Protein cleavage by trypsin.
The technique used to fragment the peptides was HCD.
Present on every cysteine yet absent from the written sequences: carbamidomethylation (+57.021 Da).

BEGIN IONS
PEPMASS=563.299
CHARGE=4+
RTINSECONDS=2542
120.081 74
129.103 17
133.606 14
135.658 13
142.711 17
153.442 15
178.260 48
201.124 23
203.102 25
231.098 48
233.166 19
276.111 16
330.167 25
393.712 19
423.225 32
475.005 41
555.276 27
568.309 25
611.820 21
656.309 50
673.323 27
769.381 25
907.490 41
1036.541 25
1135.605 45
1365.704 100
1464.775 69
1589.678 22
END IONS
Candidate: QKGPDFLVTEVENGGFLGSKK
P(correct): 90%
Modifications: none
Monoisotopic mass: 2249.1692 Da
Explained intensity: 69%
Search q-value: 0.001
Observed mass: 2249.167 Da
Explained peaks:
* 1365.704 = y13
* 120.081 = b2-H2O^2+
* 1464.775 = y14
* 656.309 = b6-NH3
* 231.098 = internal TE
* 1135.605 = y11
* 907.490 = y9
* 673.323 = b6
* 769.381 = b7-NH3
* 568.309 = y11^2+
* 203.102 = internal TE-CO
* 330.167 = internal VTE
* 1036.541 = y10
* 201.124 = internal VT
* 393.712 = b7^2+
* 129.103 = y1-H2O